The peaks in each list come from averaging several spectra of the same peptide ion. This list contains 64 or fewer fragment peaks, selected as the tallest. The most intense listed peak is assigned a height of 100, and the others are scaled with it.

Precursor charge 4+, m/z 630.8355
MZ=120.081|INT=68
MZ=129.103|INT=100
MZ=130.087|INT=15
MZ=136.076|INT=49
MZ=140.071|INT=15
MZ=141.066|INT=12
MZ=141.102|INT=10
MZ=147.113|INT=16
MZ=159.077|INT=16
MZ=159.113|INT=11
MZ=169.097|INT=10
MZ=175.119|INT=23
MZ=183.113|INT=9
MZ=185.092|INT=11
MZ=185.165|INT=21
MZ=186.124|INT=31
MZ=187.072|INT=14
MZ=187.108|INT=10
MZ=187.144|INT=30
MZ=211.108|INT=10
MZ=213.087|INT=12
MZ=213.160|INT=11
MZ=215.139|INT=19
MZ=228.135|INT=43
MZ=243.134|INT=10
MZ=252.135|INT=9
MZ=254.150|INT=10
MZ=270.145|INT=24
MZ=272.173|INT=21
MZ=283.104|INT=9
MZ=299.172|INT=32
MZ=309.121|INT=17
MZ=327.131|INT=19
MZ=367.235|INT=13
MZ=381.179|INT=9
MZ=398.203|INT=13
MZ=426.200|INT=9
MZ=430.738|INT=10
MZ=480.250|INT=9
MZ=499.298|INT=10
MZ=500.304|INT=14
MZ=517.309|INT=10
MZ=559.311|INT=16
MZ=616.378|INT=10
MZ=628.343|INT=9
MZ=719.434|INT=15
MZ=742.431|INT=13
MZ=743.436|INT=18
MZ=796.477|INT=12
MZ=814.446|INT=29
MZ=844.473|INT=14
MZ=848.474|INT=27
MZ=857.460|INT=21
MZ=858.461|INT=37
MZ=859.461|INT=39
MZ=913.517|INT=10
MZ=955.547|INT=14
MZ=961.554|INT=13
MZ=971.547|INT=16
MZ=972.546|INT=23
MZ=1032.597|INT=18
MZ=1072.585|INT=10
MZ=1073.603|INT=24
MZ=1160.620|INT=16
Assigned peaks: 129.10: y1-H2O, 120.08: immonium F, 327.13: b3-H2O, 147.11: y1, 130.09: y1-NH3, 844.47: y8, 213.09: b2-H2O, 517.31: y5, 616.38: y6, 426.20: b4-H2O
ID: ETNVVLKPGM[+15.9949]TFTIEPMVNAGKK
Confidence in the match: weak, 45%
Lower-ranked matches: ETNVVLKPGMTFTIEPM[+15.9949]VNAGKK, very weak, 15%; something else, weak, 40%

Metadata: In terms of species, the sample is from Escherichia coli. Fragmentation type: HCD.